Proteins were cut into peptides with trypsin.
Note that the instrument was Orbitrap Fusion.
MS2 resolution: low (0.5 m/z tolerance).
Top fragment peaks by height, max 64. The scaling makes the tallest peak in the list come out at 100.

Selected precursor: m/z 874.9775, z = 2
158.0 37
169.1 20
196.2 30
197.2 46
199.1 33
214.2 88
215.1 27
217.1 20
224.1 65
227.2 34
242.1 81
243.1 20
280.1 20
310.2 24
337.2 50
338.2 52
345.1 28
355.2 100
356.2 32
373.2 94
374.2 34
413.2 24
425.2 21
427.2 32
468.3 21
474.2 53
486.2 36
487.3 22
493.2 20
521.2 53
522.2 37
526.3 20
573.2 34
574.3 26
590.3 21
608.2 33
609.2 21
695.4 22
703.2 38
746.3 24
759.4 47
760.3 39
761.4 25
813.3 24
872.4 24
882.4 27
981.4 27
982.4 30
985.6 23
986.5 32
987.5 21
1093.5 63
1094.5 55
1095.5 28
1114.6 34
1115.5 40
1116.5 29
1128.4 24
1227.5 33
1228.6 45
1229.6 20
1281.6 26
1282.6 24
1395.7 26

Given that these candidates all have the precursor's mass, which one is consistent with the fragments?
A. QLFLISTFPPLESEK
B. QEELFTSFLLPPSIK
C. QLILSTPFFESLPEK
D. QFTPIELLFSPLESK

Best fit: C
Matched b and y ions stand at 2 for A, 3 for B, 9 for C and 2 for D.

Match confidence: 99%
Peak labels:
214.2: a2
224.1: b2-H2O
242.1: b2
337.2: b3-H2O
338.2: b3-NH3
355.2: b3
356.2: b3 M+1
373.2: y3
374.2: y3 M+1
425.2: y7++
468.3: b4
486.2: y4
573.2: y5
872.4: a8
882.4: b8-H2O
1093.5: y9
1094.5: y9 M+1
1281.6: y11
1282.6: y11 M+1